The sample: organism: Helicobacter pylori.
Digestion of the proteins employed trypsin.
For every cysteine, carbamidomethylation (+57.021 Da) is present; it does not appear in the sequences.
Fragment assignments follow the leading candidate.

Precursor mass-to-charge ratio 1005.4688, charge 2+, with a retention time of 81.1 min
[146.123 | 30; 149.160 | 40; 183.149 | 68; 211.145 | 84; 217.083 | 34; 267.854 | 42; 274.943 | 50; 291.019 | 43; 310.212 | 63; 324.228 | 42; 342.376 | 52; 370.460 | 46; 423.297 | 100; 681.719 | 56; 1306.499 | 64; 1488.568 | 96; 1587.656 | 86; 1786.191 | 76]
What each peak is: y14 at 1488.57, b2 +IP at 211.15, b3 +I at 324.23, b4 +V at 423.30, a2 at 183.15, internal-PIV at 310.21
Ranking: {"IPIVVNSSM(ox)SGSSNEDMAR": "45%", "IPIVVNSSMSGSSNEDM(ox)AR": "15%"}
Precursor neutral mass: 2008.923 Da